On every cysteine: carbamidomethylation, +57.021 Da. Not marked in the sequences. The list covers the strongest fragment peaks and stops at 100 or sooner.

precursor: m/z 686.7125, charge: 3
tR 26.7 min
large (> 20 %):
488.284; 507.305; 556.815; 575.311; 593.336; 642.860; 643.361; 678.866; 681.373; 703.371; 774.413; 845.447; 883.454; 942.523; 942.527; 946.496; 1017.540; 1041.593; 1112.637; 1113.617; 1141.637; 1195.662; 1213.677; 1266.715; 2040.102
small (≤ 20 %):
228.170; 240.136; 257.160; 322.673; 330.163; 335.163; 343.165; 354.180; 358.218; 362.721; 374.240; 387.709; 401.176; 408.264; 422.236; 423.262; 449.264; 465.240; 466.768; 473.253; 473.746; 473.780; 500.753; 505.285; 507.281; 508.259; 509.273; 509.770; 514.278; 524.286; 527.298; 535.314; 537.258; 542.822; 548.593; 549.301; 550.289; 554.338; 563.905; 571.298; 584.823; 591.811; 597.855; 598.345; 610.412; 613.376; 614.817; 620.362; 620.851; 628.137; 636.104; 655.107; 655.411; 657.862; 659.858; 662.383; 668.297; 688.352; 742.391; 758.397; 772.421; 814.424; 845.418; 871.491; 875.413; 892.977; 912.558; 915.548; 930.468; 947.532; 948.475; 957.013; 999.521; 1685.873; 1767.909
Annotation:
374.240  y3 +VQK
488.284  y4 +N
575.311  y5 +S
703.371  y6 +Q
774.413  y7 +A
387.709  y7 2+
845.447  y8 +A
946.496  y9 +T
473.746  y9 2+
1017.540  y10 +A
509.273  y10 2+
228.170  b2 +VK
871.491  b8
942.527  b9 +A
1041.593  b10 +V
1112.637  b11 +A
556.815  b11 2+
1213.677  b12 +T
642.860  b13 2+ +A
257.160  y2-H2O
465.240  y9-NH3 2+
999.521  y10-H2O
500.753  y10-NH3 2+
550.289  y11-NH3 2+
814.424  y16-H2O 2+
362.721  b7-H2O 2+
1195.662  b12-H2O
598.345  b12-H2O 2+
1266.715  b13-H2O
330.163  internal ESL
401.176  internal AQSN
643.361  b13 2+ isotope
What it could be:
  VKKGESLEAVATAAQSNVQK (confidence 0.99)
Mods: none
Monoisotopic mass: 2057.1117 Da
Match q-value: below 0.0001
Protein match: Parvulin-like PPIase (CCNA_01971, A0A0H3C975)
Taxon: Caulobacter vibrioides
Observed mass: 2057.116 Da

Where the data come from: Taxon: Caulobacter vibrioides NA1000. Digestion enzyme: trypsin. Source instrument: timsTOF Pro.